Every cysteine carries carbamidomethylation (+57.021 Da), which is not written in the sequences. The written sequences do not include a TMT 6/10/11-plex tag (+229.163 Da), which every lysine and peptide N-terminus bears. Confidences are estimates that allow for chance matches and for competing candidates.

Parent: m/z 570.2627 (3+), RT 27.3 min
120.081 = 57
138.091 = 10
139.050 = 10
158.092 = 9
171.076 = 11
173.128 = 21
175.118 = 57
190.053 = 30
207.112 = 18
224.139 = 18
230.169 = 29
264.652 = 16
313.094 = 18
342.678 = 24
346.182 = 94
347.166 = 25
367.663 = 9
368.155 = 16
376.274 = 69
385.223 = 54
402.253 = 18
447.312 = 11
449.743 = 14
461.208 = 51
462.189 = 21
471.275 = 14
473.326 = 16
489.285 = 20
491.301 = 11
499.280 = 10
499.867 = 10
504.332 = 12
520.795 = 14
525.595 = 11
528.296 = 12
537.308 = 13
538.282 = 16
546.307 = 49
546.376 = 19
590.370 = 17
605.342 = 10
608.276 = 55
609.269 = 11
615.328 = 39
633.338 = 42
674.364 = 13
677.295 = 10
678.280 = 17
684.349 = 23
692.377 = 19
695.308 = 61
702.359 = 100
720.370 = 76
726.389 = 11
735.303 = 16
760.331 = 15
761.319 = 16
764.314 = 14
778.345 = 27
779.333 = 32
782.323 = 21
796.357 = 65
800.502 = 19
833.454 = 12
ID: TASGSSIT[Phospho]SFDGNR
Probability correct: 0.55
Competing matches: TASGSS[Phospho]ITSFDGNR (prob. 0.30); TASGSSITS[Phospho]FDGNR (prob. 0.10); TASGS[Phospho]SITSFDGNR (prob. 0.05)
Protein: Protein NDRG1a isoform X1 (ndrg1a, A0AC58HZ95) | Residues: 327-340 | Protein's organism: Danio rerio
Peak labels (first sequence):
120.081  Imm-F
158.092  y1-NH3
175.118  y1
230.169  tag ion
346.182  y3
402.253  b2
461.208  y4
471.275  b3-H2O
489.285  b3
528.296  b4-H2O
546.307  b4
605.342  a5
608.276  y5
615.328  b5-H2O
633.338  b5
677.295  y6-H2O
678.280  y6-NH3
692.377  a6
695.308  y6
702.359  b6-H2O
720.370  b6
778.345  y7-H3PO4
833.454  b7

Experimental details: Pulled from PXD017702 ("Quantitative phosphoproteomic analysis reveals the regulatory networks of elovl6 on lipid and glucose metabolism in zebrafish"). The sample analysed here came from Danio rerio. The sample: material: liver; extract: IMAC phosphopeptide enrichment; tmt mix: wild type and elovl6 knockout livers. Enzymatic digestion was performed using trypsin. Precursors were fragmented using HCD; instrument: Q Exactive Plus.